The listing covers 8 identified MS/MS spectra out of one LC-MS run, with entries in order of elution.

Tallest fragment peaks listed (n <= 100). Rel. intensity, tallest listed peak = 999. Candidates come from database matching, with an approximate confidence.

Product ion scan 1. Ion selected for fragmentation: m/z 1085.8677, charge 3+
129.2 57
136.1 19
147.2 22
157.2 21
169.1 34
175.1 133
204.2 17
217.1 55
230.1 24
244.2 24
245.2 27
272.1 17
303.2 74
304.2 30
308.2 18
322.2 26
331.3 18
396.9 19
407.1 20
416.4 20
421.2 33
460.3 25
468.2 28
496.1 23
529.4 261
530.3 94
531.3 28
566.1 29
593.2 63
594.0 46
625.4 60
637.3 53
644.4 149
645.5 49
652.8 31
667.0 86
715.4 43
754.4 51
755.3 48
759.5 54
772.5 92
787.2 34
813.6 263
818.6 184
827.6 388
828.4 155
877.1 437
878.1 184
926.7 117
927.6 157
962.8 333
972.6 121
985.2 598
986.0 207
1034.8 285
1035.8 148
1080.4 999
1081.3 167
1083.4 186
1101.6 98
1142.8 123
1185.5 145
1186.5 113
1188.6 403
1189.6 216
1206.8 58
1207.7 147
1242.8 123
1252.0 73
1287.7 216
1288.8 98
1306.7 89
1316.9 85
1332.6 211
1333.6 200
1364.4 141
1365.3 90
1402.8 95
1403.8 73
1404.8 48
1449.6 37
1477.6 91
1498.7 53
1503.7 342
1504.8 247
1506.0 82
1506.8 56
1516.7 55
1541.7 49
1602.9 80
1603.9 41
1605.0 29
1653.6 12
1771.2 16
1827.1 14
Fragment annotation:
m/z 157.2: y1-H2O
m/z 175.1: y1
m/z 217.1: a2
m/z 245.2: b2
m/z 303.2: y2
m/z 416.4: y3
m/z 468.2: a4
m/z 529.4: y4
m/z 530.3: y4 M+1
m/z 625.4: b5
m/z 644.4: y5
m/z 645.5: y5 M+1
m/z 667.0: b10²⁺
m/z 715.4: b11²⁺
m/z 754.4: b6
m/z 772.5: y6
m/z 818.6: b13-H2O²⁺
m/z 827.6: b13²⁺
m/z 877.1: b14²⁺
m/z 927.6: b15²⁺
m/z 962.8: y17²⁺
m/z 972.6: y8
m/z 985.2: b16²⁺ or b25³⁺
m/z 1034.8: b17²⁺
m/z 1101.6: y9
m/z 1142.8: b19²⁺
m/z 1185.5: b9
m/z 1186.5: b9 M+1
m/z 1188.6: y10
m/z 1189.6: y10 M+1
m/z 1242.8: b21²⁺ or y21-H2O²⁺
m/z 1287.7: y11
m/z 1288.8: y11 M+1
m/z 1306.7: b22²⁺
m/z 1332.6: b10
m/z 1333.6: b10 M+1
m/z 1364.4: b23²⁺
m/z 1402.8: y12
m/z 1403.8: y12 M+1
m/z 1477.6: b25²⁺
m/z 1498.7: b12-H2O
m/z 1503.7: y13
m/z 1504.8: y13 M+1
m/z 1516.7: b12
m/z 1541.7: b26²⁺
m/z 1602.9: y14
m/z 1603.9: y14 M+1
m/z 1827.1: y16
Best hit: IMNHEERFQFPSHVTDVSEEAKDLIQR
Estimated probability: 99%
Formula: C141H219N41O46S
Calculated mass: 3254.5779 Da
Bonds covered: 20 of 26

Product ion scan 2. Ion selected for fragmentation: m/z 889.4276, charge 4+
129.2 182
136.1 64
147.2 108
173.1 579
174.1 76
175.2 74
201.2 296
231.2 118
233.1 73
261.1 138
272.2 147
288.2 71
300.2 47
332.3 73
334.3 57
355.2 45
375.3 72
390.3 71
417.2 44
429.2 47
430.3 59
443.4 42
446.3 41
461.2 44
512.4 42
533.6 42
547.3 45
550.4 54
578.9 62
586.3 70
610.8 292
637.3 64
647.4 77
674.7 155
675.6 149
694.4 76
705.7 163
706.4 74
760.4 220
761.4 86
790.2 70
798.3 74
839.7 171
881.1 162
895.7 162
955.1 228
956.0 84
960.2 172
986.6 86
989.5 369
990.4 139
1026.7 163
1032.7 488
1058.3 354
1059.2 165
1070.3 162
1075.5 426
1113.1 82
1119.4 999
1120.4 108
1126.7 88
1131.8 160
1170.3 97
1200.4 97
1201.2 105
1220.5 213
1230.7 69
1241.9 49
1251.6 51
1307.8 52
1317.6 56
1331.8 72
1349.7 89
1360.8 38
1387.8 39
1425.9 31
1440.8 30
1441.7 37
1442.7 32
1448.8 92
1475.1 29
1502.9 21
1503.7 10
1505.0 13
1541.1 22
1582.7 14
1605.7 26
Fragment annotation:
m/z 129.2: y1-H2O
m/z 147.2: y1
m/z 173.1: a2
m/z 201.2: b2
m/z 231.2: b4²⁺
m/z 332.3: b3
m/z 375.3: y3
m/z 461.2: b4
m/z 578.9: b11²⁺
m/z 705.7: y21³⁺
m/z 895.7: y18²⁺
m/z 955.1: y28³⁺
m/z 960.2: y19²⁺
m/z 989.5: y29³⁺
m/z 1058.3: y21²⁺
m/z 1075.5: y31³⁺
m/z 1126.7: b22-H2O²⁺
m/z 1131.8: y22²⁺
m/z 1200.4: y23²⁺
m/z 1440.8: b13
Best hit: SIMEECGGVHIHFPVEGSGSDTVVIRGPSSDVEK
Estimated probability: 90%

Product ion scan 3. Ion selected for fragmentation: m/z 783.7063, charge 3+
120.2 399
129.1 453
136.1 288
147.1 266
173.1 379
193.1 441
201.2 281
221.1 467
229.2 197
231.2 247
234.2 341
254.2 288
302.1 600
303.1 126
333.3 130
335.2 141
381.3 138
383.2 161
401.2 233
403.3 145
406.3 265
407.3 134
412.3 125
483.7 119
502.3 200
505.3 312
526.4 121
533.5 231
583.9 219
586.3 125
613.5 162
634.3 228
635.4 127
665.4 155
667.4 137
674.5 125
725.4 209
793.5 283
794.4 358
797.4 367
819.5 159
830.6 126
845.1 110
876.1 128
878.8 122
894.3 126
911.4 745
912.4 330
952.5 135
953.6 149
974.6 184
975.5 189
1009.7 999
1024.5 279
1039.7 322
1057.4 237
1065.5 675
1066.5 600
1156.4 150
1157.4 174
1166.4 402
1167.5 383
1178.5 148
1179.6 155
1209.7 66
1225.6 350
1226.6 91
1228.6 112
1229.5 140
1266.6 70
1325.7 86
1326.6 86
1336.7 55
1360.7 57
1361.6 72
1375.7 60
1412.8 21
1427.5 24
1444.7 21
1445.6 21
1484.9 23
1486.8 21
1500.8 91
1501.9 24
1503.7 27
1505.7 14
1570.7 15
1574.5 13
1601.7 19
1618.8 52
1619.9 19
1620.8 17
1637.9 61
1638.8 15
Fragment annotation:
m/z 120.2: immonium F
m/z 129.1: y1-H2O
m/z 136.1: immonium Y
m/z 147.1: y1
m/z 173.1: b2
m/z 201.2: b4²⁺
m/z 234.2: y2
m/z 254.2: b3-H2O
m/z 302.1: b6²⁺
m/z 383.2: b4-H2O
m/z 401.2: b4
m/z 406.3: y4
m/z 505.3: y5
m/z 586.3: y10²⁺
m/z 634.3: y6
m/z 797.4: y7
m/z 894.3: y8-NH3
m/z 911.4: y8
m/z 912.4: y8 M+1
m/z 1024.5: y9
m/z 1039.7: y18²⁺
m/z 1178.5: b11
m/z 1228.6: y11
m/z 1325.7: b12
m/z 1326.6: b12 M+1
m/z 1375.7: y12
m/z 1486.8: y13-NH3
m/z 1503.7: y13
m/z 1618.8: y14
m/z 1619.9: y14 M+1
Best hit: ATVECVKDQFGFINYEVGDSK
Estimated probability: 90%

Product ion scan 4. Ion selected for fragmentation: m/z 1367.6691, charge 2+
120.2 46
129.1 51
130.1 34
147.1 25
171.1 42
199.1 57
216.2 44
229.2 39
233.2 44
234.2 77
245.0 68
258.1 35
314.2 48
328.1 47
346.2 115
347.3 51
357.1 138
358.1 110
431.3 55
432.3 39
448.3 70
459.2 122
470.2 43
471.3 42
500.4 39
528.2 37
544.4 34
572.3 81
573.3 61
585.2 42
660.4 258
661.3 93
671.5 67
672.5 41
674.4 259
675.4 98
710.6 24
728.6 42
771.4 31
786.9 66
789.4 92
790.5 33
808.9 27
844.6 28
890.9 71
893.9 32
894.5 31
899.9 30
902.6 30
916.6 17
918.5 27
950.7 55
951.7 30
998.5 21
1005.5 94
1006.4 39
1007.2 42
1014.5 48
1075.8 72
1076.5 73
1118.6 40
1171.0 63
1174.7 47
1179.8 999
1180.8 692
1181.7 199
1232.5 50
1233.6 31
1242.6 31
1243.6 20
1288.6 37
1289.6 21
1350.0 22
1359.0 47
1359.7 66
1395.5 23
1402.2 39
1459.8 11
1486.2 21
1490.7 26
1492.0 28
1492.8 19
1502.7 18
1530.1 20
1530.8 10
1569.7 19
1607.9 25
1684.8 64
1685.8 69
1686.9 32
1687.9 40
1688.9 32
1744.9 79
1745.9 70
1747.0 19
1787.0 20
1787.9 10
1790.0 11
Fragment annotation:
m/z 120.2: immonium F
m/z 129.1: y1-H2O
m/z 147.1: y1
m/z 216.2: y2-H2O
m/z 229.2: b2
m/z 234.2: y2
m/z 347.3: y3
m/z 357.1: b3
m/z 431.3: y4-NH3
m/z 448.3: y4
m/z 470.2: b4
m/z 585.2: b5
m/z 660.4: y6
m/z 661.3: y6 M+1
m/z 771.4: y7-H2O
m/z 789.4: y7
m/z 790.5: y7 M+1
m/z 902.6: y8
m/z 998.5: b9
m/z 1005.5: y9
m/z 1006.4: y9 M+1
m/z 1118.6: y10
m/z 1232.5: y11
m/z 1233.6: y11 M+1
m/z 1242.6: b11
m/z 1243.6: b11 M+1
m/z 1502.7: b13
m/z 1607.9: y14
Best hit: NNQLDPTSKEDFLNICIEPDTISK
Estimated probability: 90%

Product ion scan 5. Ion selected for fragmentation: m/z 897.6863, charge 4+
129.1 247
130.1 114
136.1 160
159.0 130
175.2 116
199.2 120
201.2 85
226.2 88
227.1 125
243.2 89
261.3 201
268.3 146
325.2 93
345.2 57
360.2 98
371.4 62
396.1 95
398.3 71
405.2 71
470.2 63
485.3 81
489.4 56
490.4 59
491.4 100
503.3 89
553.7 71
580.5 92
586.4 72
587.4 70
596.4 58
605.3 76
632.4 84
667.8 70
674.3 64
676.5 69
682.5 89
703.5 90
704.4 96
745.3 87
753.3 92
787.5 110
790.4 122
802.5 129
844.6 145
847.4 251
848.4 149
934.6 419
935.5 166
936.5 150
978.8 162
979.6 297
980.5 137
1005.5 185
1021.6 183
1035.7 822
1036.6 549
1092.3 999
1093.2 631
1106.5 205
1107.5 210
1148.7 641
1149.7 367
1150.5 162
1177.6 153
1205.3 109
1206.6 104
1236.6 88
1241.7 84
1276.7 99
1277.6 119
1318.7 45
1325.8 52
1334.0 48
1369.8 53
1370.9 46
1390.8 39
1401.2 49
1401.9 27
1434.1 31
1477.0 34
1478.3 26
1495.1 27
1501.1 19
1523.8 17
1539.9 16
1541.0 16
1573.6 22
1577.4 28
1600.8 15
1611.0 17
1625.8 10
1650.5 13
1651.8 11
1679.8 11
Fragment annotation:
m/z 129.1: y1-H2O
m/z 136.1: immonium Y
m/z 243.2: y2-H2O
m/z 261.3: y2
m/z 360.2: y3
m/z 491.4: y4
m/z 503.3: y10²⁺
m/z 605.3: y5
m/z 676.5: y6
m/z 790.4: y7
m/z 847.4: y8
m/z 848.4: y8 M+1
m/z 934.6: y9
m/z 935.5: y9 M+1
m/z 1005.5: y10
m/z 1106.5: y11
m/z 1177.6: y12
m/z 1241.7: b23²⁺
m/z 1318.7: b25-H2O²⁺
m/z 1390.8: b27-H2O²⁺
Best hit: CQFGLAQECLHHAQDYGGLLLLATASGNANMVNK
Estimated probability: 90%

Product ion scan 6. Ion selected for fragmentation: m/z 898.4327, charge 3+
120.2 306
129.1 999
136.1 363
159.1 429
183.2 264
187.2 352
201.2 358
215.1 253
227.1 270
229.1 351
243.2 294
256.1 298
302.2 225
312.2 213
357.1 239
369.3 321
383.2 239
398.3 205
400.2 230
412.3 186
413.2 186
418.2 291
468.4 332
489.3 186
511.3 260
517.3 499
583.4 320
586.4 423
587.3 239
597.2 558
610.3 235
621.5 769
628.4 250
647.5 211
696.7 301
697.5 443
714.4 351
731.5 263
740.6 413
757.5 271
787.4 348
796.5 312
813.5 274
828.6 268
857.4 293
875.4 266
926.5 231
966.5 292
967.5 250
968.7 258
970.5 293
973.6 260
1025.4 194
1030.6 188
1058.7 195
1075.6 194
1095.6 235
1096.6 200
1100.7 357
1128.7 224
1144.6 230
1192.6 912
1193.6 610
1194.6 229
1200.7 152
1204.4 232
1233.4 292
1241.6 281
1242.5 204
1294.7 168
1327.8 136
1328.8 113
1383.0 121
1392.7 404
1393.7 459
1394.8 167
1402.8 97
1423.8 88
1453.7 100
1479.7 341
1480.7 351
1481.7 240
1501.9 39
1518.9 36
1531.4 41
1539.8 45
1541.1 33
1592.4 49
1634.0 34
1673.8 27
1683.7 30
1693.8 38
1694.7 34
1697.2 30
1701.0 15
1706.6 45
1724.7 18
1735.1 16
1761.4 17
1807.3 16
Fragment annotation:
m/z 120.2: immonium F
m/z 129.1: y1-H2O
m/z 201.2: a2
m/z 229.1: b2
m/z 383.2: b4-H2O
m/z 511.3: b5-H2O
m/z 583.4: y5
m/z 610.3: b6-H2O
m/z 628.4: b6
m/z 647.5: y12²⁺
m/z 731.5: y14-H2O²⁺
m/z 740.6: y14²⁺
m/z 757.5: b7
m/z 966.5: y9
m/z 970.5: b9
m/z 1095.6: y10
m/z 1096.6: y10 M+1
m/z 1192.6: y11
m/z 1193.6: y11 M+1
m/z 1233.4: y23²⁺
m/z 1479.7: y14
m/z 1480.7: y14 M+1
m/z 1501.9: b14
Best hit: IDATQVEVNPFGETPEGQVVCFDAK
Estimated probability: 90%

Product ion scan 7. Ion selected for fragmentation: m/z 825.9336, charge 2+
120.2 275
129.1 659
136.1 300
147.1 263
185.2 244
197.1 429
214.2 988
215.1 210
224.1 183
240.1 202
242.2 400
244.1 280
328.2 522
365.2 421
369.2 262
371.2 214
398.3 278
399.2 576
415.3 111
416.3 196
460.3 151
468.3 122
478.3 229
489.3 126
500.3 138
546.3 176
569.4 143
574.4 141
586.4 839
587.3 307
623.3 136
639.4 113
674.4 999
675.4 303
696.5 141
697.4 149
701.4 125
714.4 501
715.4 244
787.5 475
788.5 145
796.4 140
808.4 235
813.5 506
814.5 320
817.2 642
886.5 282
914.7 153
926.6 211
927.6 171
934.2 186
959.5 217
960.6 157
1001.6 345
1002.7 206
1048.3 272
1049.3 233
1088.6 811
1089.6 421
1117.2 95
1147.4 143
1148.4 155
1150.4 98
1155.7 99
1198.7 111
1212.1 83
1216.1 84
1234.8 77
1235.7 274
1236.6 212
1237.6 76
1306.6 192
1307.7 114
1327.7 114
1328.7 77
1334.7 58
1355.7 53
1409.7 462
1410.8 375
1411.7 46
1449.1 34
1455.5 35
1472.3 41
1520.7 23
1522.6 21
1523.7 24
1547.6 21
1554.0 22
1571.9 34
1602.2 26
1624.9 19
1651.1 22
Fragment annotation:
m/z 120.2: immonium F
m/z 129.1: y1-H2O
m/z 147.1: y1
m/z 214.2: a2
m/z 224.1: b2-H2O
m/z 242.2: b2
m/z 328.2: b3-NH3
m/z 365.2: y3
m/z 398.3: b4-H2O
m/z 399.2: b4-NH3
m/z 416.3: b4
m/z 460.3: y4-H2O
m/z 478.3: y4
m/z 546.3: b5-NH3
m/z 674.4: y6
m/z 675.4: y6 M+1
m/z 696.5: y13-H2O²⁺
m/z 787.5: y7
m/z 788.5: y7 M+1
m/z 817.2: precursor-H2O²⁺
m/z 886.5: y8
m/z 959.5: b9-H2O
m/z 960.6: b9-H2O M+1
m/z 1001.6: y9
m/z 1002.7: y9 M+1
m/z 1088.6: y10
m/z 1089.6: y10 M+1
m/z 1155.7: b11-H2O
m/z 1235.7: y11
m/z 1236.6: y11 M+1
m/z 1306.6: y12
m/z 1307.7: y12 M+1
m/z 1355.7: b13-H2O
m/z 1409.7: y13
m/z 1410.8: y13 M+1
Best hit: QICAFSDVLPVLSMK
Estimated probability: 90%

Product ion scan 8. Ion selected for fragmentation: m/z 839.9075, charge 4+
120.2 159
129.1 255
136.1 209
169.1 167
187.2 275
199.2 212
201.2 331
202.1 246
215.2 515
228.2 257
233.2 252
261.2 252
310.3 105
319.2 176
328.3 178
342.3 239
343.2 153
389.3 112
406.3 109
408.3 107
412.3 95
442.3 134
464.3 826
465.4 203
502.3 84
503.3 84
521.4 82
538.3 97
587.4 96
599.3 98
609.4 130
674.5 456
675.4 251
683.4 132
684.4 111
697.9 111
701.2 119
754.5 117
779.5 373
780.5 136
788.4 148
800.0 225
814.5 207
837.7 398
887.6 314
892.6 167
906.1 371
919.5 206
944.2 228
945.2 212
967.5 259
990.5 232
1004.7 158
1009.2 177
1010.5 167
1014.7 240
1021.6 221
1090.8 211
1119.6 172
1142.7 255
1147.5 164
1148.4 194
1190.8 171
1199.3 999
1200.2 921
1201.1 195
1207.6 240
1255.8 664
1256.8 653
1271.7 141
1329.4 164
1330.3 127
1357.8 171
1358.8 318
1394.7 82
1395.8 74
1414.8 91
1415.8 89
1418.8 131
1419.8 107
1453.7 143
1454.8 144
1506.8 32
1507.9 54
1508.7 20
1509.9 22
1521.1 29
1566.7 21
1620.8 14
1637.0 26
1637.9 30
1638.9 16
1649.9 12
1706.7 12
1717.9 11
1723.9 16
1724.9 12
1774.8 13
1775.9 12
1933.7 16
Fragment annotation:
m/z 120.2: immonium F
m/z 129.1: y1-H2O
m/z 136.1: immonium Y
m/z 187.2: a2
m/z 215.2: b2
m/z 310.3: y2
m/z 328.3: b3
m/z 442.3: b4
m/z 464.3: y4
m/z 465.4: y4 M+1
m/z 674.5: y6
m/z 675.4: y6 M+1
m/z 683.4: b7-NH3
m/z 697.9: y12²⁺
m/z 754.5: y13²⁺
m/z 788.4: y7-NH3
m/z 800.0: y20³⁺
m/z 837.7: y21³⁺
m/z 887.6: y15²⁺
m/z 919.5: y8
m/z 944.2: y16²⁺
m/z 990.5: y9
m/z 1119.6: y10 or b19²⁺
m/z 1147.5: y19²⁺
m/z 1199.3: y20²⁺
m/z 1255.8: y21²⁺
m/z 1329.4: y22²⁺
m/z 1357.8: y23²⁺
m/z 1394.7: y12
m/z 1395.8: y12 M+1
m/z 1414.8: y24²⁺
m/z 1453.7: b13-NH3
m/z 1454.8: b13-NH3 M+1
m/z 1507.9: y13
m/z 1508.7: y13 M+1
m/z 1566.7: b14-NH3
m/z 1637.0: y14
m/z 1637.9: y14 M+1
Best hit: VDLNSNGFICDYELHELFKEANMPLPGYK
Estimated probability: 90%

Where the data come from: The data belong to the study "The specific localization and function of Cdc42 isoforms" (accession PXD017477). The material is from Homo sapiens. The study asks whether the two splice isoforms of CDC42, the ubiquitous (CDC42u) and the brain isoform (CDC42b), bind different partners. GFP-tagged constitutively active forms of each isoform, and a GFP-only control, were expressed in HEK cells and pulled down with GFP-Trap beads. Co-precipitated proteins were identified by LC-MS/MS with 4 replicates per condition. Experimental condition: strain: HEK; material: cell lysate; extract: GFP-Trap immunoprecipitation, on-bead trypsin/LysC digest; time: 2 days after transfection. The protease here was trypsin. Measured on Orbitrap Fusion (HCD). MS2 resolution: low (0.5 m/z tolerance).